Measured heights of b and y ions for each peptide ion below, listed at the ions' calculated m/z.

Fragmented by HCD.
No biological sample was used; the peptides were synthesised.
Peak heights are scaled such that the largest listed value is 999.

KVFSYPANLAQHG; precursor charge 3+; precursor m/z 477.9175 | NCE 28
206.601 8 [y4²⁺]
213.098 360 [y2]
228.171 14 [b2]
263.143 44 [y5²⁺]
320.164 27 [y6²⁺]
341.157 101 [y3]
361.697 115 [b6²⁺]
375.239 38 [b3]
397.216 24 [b7²⁺]
404.209 284 [y8²⁺]
412.194 514 [y4]
454.237 21 [b8²⁺]
462.271 132 [b4]
485.741 15 [y9²⁺]
510.779 22 [b9²⁺]
525.278 228 [y5]
625.334 999 [b5]
639.321 442 [y6]
710.358 123 [y7]
793.424 163 [b7]
807.411 67 [y8]
907.467 150 [b8]
1020.551 5 [b9]
1057.506 3 [y10]

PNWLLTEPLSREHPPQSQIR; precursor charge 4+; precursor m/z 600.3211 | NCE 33
175.119 112 [y1]
212.103 570 [b2]
288.203 14 [y2]
364.706 201 [y6²⁺]
398.182 222 [b3]
413.233 834 [y7²⁺]
503.294 74 [y4]
511.266 117 [b4]
515.615 252 [y13³⁺]
558.629 26 [y14³⁺]
592.311 158 [y15³⁺]
624.334 81 [y10²⁺]
624.350 81 [b5]
630.006 225 [y16³⁺]
631.352 86 [y5]
667.701 143 [y17³⁺]
667.850 68 [y11²⁺]
724.392 121 [y12²⁺]
725.398 20 [b6]
728.405 292 [y6]
729.727 45 [y18³⁺]
772.918 999 [y13²⁺]
787.410 85 [b13²⁺]
825.458 196 [y7]
837.440 251 [y14²⁺]
887.963 674 [y15²⁺]
944.505 590 [y16²⁺]
951.493 25 [b8]
962.517 48 [y8]
1001.047 267 [y17²⁺]
1064.578 49 [b9]

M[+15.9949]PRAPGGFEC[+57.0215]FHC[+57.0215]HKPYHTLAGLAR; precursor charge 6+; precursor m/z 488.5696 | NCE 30
175.119 116 [y1]
180.124 25 [y3²⁺]
201.102 23 [b3²⁺]
236.620 45 [b4²⁺]
244.153 15 [y5²⁺]
246.156 292 [y2]
313.658 24 [b6²⁺]
342.168 27 [b7²⁺]
359.240 107 [y3]
366.873 24 [y10³⁺]
401.197 36 [b3]
415.703 15 [b8²⁺]
416.262 629 [y4]
419.748 77 [y8²⁺]
472.234 221 [b4]
480.224 46 [b9²⁺]
487.299 999 [y5]
501.280 21 [y9²⁺]
549.806 157 [y10²⁺]
554.288 63 [y14³⁺]
600.383 170 [y6]
603.311 49 [y15³⁺]
613.854 33 [y11²⁺]
656.654 133 [y16³⁺]
683.329 123 [b7]
699.668 77 [y17³⁺]
701.430 128 [y7]
786.706 28 [y20³⁺]
830.398 23 [b8]
838.489 35 [y8]
959.440 16 [b9]
1098.605 18 [y10]

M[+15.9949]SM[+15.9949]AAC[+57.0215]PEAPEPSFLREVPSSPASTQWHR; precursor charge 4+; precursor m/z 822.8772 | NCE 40
175.119 999 [y1]
235.075 261 [b2]
312.178 188 [y2]
382.110 315 [b3]
453.147 229 [b4]
491.746 154 [y8²⁺]
498.257 178 [y3]
524.184 198 [b5]
584.304 134 [y15³⁺]
626.316 122 [y4]
633.327 64 [y16³⁺]
684.215 104 [b6]
727.363 243 [y5]
814.395 336 [y6]
819.411 85 [y14²⁺]
885.433 215 [y7]
982.485 310 [y8]
1041.529 622 [y18²⁺]
1106.051 120 [y19²⁺]
1154.577 332 [y20²⁺]
1253.602 248 [y11]
1254.617 259 [y22²⁺]
1352.671 87 [y12]

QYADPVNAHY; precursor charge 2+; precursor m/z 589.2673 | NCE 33
182.081 68 [y1]
292.129 95 [b2]
319.140 695 [y2]
350.674 324 [y6²⁺]
363.166 71 [b3]
390.177 180 [y3]
408.188 33 [y7²⁺]
478.193 13 [b4]
498.730 36 [b9²⁺]
504.220 300 [y4]
603.289 153 [y5]
700.341 999 [y6]
815.368 157 [y7]
859.394 8 [b8]
886.405 207 [y8]
1049.469 40 [y9]

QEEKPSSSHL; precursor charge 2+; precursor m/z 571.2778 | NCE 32
258.108 122 [b2]
269.161 226 [y2]
356.193 74 [y3]
378.206 30 [y7²⁺]
387.151 64 [b3]
442.727 26 [y8²⁺]
443.225 60 [y4]
505.731 220 [b9²⁺]
507.249 24 [y9²⁺]
530.257 90 [y5]
627.310 999 [y6]
755.405 117 [y7]
873.395 35 [b8]
884.447 177 [y8]
1013.490 43 [y9]

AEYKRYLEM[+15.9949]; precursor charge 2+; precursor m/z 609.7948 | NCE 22
166.053 217 [y1]
201.087 135 [b2]
295.096 117 [y2]
364.150 33 [b3]
406.208 6 [b6²⁺]
408.180 31 [y3]
428.223 28 [y6²⁺]
462.751 27 [b7²⁺]
492.245 13 [b4]
509.755 999 [y7²⁺]
527.272 378 [b8²⁺]
571.243 36 [y4]
574.276 105 [y8²⁺]
648.346 56 [b5]
727.344 114 [y5]
811.410 31 [b6]
855.439 81 [y6]
924.494 139 [b7]
1018.503 108 [y7]
1053.536 157 [b8]

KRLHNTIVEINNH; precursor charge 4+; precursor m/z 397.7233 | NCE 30
156.077 598 [y1]
249.127 45 [y4²⁺]
250.817 26 [b6³⁺]
268.177 33 [b4²⁺]
270.120 184 [y2]
285.203 14 [b2]
325.198 48 [b5²⁺]
363.182 16 [y6²⁺]
375.722 730 [b6²⁺]
384.163 503 [y3]
398.287 50 [b3]
432.264 999 [b7²⁺]
440.258 53 [b11³⁺]
481.798 482 [b8²⁺]
497.247 278 [y4]
535.346 57 [b4]
546.320 336 [b9²⁺]
626.289 194 [y5]
649.389 41 [b5]
725.358 33 [y6]
750.437 29 [b6]
863.521 31 [b7]

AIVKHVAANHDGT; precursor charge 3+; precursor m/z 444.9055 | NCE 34
120.066 230 [y1]
177.087 88 [y2]
185.128 843 [b2]
275.179 149 [b5²⁺]
284.197 114 [b3]
292.114 35 [y3]
324.713 74 [b6²⁺]
343.149 8 [y7²⁺]
360.232 49 [b7²⁺]
392.683 22 [y8²⁺]
395.750 21 [b8²⁺]
412.292 73 [b4]
429.173 556 [y4]
452.772 45 [b9²⁺]
461.212 999 [y9²⁺]
525.260 229 [y10²⁺]
543.216 232 [y5]
549.351 276 [b5]
574.794 327 [y11²⁺]
578.815 20 [b11²⁺]
614.253 317 [y6]
631.336 66 [y12²⁺]
648.419 73 [b6]
685.290 744 [y7]
719.456 22 [b7]
784.358 346 [y8]
790.493 20 [b8]
921.417 246 [y9]
1049.512 20 [y10]